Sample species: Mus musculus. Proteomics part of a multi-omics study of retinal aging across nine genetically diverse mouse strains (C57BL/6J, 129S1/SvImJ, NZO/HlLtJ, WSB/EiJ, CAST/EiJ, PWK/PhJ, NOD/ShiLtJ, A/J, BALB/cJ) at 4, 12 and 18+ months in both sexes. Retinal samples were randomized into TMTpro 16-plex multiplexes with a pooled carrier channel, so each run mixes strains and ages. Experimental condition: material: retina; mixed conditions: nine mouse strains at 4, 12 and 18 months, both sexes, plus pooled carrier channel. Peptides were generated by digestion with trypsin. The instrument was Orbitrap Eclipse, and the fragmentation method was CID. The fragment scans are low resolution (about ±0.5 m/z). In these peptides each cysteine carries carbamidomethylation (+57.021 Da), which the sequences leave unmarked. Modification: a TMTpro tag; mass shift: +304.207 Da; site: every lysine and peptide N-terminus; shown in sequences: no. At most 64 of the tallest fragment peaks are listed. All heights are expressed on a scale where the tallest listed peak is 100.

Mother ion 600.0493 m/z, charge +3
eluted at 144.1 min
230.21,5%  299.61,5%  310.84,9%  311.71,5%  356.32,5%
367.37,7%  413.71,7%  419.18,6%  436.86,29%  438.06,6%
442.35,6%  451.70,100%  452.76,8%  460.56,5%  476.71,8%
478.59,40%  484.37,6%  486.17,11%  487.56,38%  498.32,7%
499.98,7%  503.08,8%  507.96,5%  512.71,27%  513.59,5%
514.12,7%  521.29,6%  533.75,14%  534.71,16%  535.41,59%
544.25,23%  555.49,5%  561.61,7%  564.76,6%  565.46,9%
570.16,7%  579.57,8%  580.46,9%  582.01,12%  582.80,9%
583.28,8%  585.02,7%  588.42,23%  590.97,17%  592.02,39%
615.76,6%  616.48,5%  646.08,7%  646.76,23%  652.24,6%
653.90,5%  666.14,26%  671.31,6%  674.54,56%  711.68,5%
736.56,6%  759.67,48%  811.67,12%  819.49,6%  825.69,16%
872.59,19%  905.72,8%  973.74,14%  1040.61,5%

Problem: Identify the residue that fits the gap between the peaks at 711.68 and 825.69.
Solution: They sit 114.01 apart, and that matches asparagine (N) (residue mass 114.04).

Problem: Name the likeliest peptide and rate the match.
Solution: VEILLTNLFK, very high

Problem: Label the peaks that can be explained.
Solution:
- 451.70: y1+
- 711.68: y3+
- 825.69: y4+
- 646.76: b3+
- 759.67: b4+
- 872.59: b5+
- 436.86: b5++
- 973.74: b6+
- 487.56: b6++
- 674.54: b9++
- 580.46: y2-H2O+
- 478.59: b6-H2O++
- 535.41: b7-H2O++
- 592.02: b8-H2O++
- 452.76: y1+ isotope

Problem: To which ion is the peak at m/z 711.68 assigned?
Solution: m/z: 711.68 | Ion: y3+ | Description: the last 3 residues (LFK), charge 1+

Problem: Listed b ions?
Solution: b3, b4, b5, b6 and b9.

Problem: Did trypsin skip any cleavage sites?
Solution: None.